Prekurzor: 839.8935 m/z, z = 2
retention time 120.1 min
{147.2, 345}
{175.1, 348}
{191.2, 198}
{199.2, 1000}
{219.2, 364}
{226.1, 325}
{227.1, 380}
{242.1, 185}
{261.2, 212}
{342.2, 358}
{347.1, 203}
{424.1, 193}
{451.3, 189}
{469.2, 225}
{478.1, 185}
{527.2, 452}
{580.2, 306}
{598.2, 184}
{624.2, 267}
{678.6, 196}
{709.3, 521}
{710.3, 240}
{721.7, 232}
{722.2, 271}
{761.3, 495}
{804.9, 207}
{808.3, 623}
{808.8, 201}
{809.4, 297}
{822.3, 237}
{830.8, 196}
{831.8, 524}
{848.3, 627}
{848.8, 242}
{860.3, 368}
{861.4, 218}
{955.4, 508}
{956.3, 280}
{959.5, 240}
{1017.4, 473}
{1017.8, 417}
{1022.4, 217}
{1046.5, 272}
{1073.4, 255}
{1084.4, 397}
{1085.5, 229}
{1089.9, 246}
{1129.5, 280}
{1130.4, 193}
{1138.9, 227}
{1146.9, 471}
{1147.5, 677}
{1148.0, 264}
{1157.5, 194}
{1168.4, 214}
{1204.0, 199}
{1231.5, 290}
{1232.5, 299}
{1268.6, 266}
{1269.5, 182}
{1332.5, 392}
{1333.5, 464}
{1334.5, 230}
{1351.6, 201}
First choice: FAQTM[+15.9949]EFVEEYLR
Match confidence: 0.99
Other contenders: n/a
Mods: oxidation on M5
Elemental formula: C76H111N17O24S
Theoretical neutral mass: 1677.7709 Da
Error: +0.9 ppm
Explained intensity: 31%
Bond coverage: 10 of 12
Organism: Mus musculus
Order not shown by the fragments: F1-A2, Y11-L12
Peaks accounted for:
m/z 808.3: y6+
m/z 831.8: precursor-NH3++
m/z 709.3: y5+
m/z 955.4: y7+
m/z 1084.4: y8+
m/z 1332.5: y10+
m/z 219.2: b2+
m/z 175.1: y1+
m/z 580.2: y4+
m/z 1231.5: y9+
m/z 956.3: y7+ 13C
m/z 710.3: y5+ 13C
m/z 1085.5: y8+ 13C
m/z 469.2: y7-H2O++
m/z 347.1: b3+
m/z 191.2: a2+
m/z 830.8: precursor-H2O++
m/z 451.3: y3+
m/z 478.1: y7++

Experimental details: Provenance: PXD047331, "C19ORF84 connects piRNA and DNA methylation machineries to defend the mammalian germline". The origin of the sample is Mus musculus. Enzyme used for proteolysis: trypsin. Fragmentation: HCD; instrument: Orbitrap Fusion Lumos. MS2 resolution: low (0.5 m/z tolerance).